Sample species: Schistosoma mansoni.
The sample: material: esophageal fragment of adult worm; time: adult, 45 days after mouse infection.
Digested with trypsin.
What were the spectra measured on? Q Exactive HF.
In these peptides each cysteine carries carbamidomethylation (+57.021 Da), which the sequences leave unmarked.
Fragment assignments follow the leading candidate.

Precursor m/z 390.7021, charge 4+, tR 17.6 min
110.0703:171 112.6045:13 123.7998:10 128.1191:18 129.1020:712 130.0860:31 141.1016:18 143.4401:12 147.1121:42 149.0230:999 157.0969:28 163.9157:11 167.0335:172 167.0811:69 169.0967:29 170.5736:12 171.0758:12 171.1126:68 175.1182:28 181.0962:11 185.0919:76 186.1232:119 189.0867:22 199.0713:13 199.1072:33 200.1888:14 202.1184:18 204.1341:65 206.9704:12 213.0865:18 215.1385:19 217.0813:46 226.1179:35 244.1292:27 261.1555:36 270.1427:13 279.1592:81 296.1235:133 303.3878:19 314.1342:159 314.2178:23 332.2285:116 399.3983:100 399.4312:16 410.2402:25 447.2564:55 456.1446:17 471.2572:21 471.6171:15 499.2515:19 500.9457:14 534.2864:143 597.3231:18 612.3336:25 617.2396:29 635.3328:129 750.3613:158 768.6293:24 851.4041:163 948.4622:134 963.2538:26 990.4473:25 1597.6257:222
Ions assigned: 147.11: y1, 204.13: y2, 332.23: y3, 447.26: y4, 534.29: y5, 635.33: y6, 750.36: y7, 851.40: y8, 948.46: y9, 171.11: b2, 612.33: b6, 129.10: y1-H2O, 130.09: y1-NH3, 186.12: y2-H2O, 314.22: y3-H2O, 141.10: b3-H2O++, 296.12: PSE-H2O internal, 314.13: PSE internal, 617.24: PTDTSD internal
ID: LGKPSEPTDTSDKGK - 99%
Precursor mass error: -2.9 ppm
Bonds covered: 10 of 14
Neutral mass: 1558.779 Da